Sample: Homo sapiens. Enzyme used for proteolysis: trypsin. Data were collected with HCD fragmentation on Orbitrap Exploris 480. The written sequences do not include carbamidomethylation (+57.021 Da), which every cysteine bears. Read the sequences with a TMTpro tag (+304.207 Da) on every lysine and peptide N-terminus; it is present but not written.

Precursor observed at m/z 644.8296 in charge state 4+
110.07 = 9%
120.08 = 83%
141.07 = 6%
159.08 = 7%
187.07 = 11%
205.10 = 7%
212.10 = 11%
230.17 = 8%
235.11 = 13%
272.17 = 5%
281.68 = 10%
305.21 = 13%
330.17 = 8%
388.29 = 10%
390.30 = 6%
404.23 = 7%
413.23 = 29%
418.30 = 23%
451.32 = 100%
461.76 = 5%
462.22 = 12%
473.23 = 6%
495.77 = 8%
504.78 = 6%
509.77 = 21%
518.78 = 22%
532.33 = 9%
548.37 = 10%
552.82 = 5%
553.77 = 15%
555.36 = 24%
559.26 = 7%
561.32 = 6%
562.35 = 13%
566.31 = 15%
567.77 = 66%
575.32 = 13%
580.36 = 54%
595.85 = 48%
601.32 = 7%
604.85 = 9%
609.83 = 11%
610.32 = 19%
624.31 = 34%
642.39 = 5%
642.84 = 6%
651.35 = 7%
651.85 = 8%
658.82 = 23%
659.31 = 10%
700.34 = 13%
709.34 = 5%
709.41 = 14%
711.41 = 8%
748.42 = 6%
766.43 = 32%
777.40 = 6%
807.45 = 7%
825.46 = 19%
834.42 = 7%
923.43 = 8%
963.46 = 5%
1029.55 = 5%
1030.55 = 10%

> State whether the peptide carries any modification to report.
Yes, the peptide carries phosphorylation on S4.

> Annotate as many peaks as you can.
- y1 +K, 451.32
- y2 +E, 580.36
- y3 +E, 709.41
- y4 +G, 766.43
- b1 +L, 418.30
- b2 +H, 555.36
- b3 +S, 642.39
- b5 +S(ph)N, 923.43
- b5^2, 462.22
- b7^2 +PN, 567.77
- b8^2 +L, 624.31
- y2-18, 562.35
- y2-18^2, 281.68
- y4-18, 748.42
- b4-98, 711.41
- b5-98, 825.46
- b5-98^2, 413.23
- b6-98^2, 461.76
- b7-98^2, 518.78
- b7-17^2, 559.26
- b8-98^2, 575.32
- b9-18^2, 658.82
- b9-17^2, 659.31
- b10-18^2, 709.34
- a1, 390.30
- int(GE-28), 159.08
- int(GE), 187.07
- int(FG), 205.10
- int(NP), 212.10
- int(TLD), 330.17
- immonium H, 110.07
- immonium F, 120.08
- intact tag, 305.21

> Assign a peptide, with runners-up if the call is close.
LHSS(ph)NPNLSTLDFGEEK
Posterior probability: 0.85
Could also be: LHS(ph)SNPNLSTLDFGEEK (confidence 0.15)
The peaks do not settle the modification site.

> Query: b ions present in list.
b1, b2, b3, b5, b7 and b8.

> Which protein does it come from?
Oxysterol-binding protein-related protein 3 (OSBPL3, Q9H4L5), residues 301 to 317.

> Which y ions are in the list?
y1, y2, y3 and y4.

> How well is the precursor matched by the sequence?
+3.0 ppm, based on a calculated m/z of 644.8277.